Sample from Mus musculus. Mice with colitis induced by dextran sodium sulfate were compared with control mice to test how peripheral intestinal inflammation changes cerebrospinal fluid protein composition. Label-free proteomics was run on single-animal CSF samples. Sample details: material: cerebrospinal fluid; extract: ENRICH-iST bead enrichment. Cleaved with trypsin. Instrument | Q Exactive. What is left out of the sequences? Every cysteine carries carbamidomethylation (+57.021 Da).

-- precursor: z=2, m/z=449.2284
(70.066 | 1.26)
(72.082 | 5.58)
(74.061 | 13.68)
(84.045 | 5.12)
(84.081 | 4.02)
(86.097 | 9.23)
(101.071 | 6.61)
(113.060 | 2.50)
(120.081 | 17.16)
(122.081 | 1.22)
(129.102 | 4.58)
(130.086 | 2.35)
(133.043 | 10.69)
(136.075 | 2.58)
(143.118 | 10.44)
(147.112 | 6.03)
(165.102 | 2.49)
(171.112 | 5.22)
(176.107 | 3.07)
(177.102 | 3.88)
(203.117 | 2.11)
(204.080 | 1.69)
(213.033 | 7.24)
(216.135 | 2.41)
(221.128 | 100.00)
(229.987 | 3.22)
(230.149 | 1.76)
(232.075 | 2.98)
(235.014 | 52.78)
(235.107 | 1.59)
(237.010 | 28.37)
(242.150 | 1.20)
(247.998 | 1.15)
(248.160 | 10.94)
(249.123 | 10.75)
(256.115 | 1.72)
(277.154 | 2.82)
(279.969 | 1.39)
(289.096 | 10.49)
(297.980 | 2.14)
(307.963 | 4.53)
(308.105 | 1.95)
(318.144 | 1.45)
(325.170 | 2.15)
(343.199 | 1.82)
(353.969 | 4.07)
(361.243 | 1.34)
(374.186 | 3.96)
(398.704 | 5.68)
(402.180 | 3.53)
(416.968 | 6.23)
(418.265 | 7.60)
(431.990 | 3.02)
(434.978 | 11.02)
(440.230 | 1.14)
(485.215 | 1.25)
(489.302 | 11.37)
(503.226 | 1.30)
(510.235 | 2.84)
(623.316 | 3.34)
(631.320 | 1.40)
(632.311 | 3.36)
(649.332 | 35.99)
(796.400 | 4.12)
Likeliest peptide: TFCAGLTK (prob. 0.99)
Modifications: only the fixed ones | Elemental formula: C39H64N10O12S | Monoisotopic mass: 896.4426 Da | Precursor mass error: -0.4 ppm | Explained intensity: 62% | Backbone bonds with an ion: 7 of 7 | Protein match: Haptoglobin (Hp, Q61646) | Protein's organism: Mus musculus | Observed mass: 896.442 Da | Order taken from the database: none
Fragment annotation:
| m/z | ion |
|---|---|
| 74.061 | a1 |
| 84.081 | immonium K-17 |
| 86.097 | immonium L/I |
| 120.081 | immonium F |
| 129.102 | y1-18 |
| 130.086 | y1-17 |
| 133.043 | immonium C(cam) |
| 143.118 | internal GL-28 |
| 147.112 | y1 |
| 171.112 | internal GL |
| 204.080 | internal CA-28 |
| 221.128 | a2 |
| 230.149 | y2-18 |
| 232.075 | internal CA |
| 242.150 | internal AGL |
| 248.160 | y2 |
| 249.123 | b2 |
| 289.096 | internal CAG |
| 308.105 | internal FC |
| 325.170 | y6(2+) |
| 343.199 | internal AGLT |
| 361.243 | y3 |
| 398.704 | y7(2+) |
| 402.180 | internal CAGL |
| 418.265 | y4 |
| 489.302 | y5 |
| 631.320 | y6-18 |
| 632.311 | y6-17 |
| 649.332 | y6 |
| 796.400 | y7 |